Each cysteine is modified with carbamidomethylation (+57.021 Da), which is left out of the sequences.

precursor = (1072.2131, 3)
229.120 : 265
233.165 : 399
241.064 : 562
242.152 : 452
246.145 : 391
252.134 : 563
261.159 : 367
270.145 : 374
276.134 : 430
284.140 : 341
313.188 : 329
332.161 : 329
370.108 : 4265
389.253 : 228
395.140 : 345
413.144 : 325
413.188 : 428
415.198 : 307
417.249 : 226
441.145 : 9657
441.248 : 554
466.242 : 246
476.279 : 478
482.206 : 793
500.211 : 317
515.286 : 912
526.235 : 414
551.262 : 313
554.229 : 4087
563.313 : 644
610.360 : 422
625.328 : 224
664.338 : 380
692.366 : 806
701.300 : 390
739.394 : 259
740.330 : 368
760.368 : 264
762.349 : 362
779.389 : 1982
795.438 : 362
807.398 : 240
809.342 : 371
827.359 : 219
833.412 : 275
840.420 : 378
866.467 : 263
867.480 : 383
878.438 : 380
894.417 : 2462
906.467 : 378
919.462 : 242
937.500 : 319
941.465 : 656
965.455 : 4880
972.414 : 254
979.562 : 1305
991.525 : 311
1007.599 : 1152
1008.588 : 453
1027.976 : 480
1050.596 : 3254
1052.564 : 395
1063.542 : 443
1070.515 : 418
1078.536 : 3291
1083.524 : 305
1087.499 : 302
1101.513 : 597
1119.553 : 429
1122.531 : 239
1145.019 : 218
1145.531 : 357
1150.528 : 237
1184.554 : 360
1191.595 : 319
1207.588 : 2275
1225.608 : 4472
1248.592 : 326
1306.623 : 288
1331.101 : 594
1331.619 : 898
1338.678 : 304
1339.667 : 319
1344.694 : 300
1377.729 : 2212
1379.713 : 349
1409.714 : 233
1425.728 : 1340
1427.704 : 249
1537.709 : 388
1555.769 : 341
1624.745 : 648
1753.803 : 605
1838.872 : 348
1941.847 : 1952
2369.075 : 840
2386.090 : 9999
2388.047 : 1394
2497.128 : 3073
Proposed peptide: AGLAQPSGLALAPTEPWESLFIADSESSTIR
Estimated confidence: very strong, 99%
Elemental formula: C143H224N36O48
Monoisotopic mass: 3213.6194 Da
Precursor error: -0.6 ppm
Share of listed intensity explained: 37%
Bonds covered: 20 of 30
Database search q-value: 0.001
Source protein: NHL repeat-containing protein 2 isoform X1 (nhlrc2, A0A8M9QN08)
Protein positions: 397-427
Residues whose order the peaks leave open: A1-L3, P6-S7, G8-L9, P13-E15, P16-E18, T29-R31
Ions assigned: 242.15 b3 | 252.13 APT-H2O internal | 270.15 APT internal | 313.19 b4 | 389.25 y3 | 441.25 b5 | 476.28 y4 | 500.21 PWES internal | 563.31 y5 | 625.33 b7 | 664.34 b8-H2O | 692.37 y6 | 740.33 PTEPWE internal | 760.37 PWESLF internal | 762.35 y7-NH3 | 779.39 y7 | 795.44 b9 | 866.47 b10 | 894.42 y8 | 919.46 y16²⁺ | 965.46 y9 | 979.56 b11 | 1050.60 b12 | 1078.54 y10 | 1207.59 y11-H2O | 1225.61 y11 | 1338.68 y12 | 1377.73 b15 | 1425.73 y13 | 1537.71 y14-NH3

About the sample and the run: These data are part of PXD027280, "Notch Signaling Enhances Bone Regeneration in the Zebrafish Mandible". The biological material was derived from Danio rerio. Experimental condition: material: regenerating mandible tissue. Peptides were generated by digestion with trypsin. Instrument used: Q Exactive HF. Processing: isotope clusters collapsed and converted to charge 1; other peaks left as measured.